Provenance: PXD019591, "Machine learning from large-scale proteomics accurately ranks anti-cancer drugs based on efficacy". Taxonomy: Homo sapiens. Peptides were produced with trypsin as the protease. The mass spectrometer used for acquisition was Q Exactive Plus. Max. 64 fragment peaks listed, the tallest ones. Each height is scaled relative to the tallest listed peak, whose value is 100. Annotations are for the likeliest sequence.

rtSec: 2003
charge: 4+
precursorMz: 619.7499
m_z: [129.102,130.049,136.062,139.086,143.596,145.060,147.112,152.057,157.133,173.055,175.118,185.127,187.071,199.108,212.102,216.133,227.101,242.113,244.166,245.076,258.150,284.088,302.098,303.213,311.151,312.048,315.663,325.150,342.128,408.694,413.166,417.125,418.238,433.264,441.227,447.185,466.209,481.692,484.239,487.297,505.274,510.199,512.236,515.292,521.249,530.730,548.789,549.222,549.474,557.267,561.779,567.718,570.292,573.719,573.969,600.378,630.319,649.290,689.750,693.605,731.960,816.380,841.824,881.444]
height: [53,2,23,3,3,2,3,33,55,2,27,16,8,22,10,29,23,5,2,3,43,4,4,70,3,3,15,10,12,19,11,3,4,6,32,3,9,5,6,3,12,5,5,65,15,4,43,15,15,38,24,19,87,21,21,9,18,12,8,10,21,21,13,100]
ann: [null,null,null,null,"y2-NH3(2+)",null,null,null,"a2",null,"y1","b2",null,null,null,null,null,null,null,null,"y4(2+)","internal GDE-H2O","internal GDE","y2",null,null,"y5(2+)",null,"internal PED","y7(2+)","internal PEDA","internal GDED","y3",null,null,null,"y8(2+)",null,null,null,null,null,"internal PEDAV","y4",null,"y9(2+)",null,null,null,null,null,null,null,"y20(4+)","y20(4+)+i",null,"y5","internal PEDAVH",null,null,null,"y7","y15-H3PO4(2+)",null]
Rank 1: AIPEDAVHEDS[Phospho]GDEDGEDPDKR, 90%
Modified residues: phosphorylation on S11
Formula: C96H147N28O47P
Calculated mass: 2474.9711 Da
Precursor error: -0.2 ppm
Explained intensity: 40%
Bonds covered: 9 of 21
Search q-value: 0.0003
Organism: Homo sapiens
Specificity: one end was not made by the enzyme
Order taken from the database: A1-I2, P3-D13, G16-E17